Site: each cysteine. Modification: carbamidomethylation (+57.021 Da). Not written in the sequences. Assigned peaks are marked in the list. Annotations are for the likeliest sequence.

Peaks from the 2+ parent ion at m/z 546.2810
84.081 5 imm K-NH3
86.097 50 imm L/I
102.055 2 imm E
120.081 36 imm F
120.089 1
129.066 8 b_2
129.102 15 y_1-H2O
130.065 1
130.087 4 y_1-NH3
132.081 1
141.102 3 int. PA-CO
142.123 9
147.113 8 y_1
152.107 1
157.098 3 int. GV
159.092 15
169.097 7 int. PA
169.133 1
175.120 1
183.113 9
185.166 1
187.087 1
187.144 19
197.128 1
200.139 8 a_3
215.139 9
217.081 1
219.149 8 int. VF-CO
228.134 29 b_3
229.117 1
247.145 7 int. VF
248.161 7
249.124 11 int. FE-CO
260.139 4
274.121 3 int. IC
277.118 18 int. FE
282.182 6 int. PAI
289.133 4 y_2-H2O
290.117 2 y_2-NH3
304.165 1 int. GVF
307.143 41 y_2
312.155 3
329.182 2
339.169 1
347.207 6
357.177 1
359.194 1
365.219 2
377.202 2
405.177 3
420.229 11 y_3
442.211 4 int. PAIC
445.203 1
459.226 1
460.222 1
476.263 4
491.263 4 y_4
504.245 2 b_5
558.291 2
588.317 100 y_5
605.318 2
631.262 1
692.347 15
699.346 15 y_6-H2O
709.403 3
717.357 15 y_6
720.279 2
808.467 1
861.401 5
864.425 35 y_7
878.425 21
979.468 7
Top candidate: AGVFEPAICK
Match confidence: confident
Mods: only the fixed ones
Formula: C49H78N12O14S
Theoretical neutral mass: 1090.5481 Da
Share of listed intensity explained: 73%
Protein: T-complex protein 1 subunit alpha (NEMVEDRAFT_v1g109595, A7S924)
Species: Nematostella vectensis
Measured neutral mass: 1090.547 Da
Residues whose order the peaks leave open: A1-G2

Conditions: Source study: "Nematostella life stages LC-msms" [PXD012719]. Origin (species): Nematostella vectensis. Cleaved with trypsin. Measured on Q Exactive. Processing: isotope clusters collapsed and converted to charge 1; other peaks left as measured.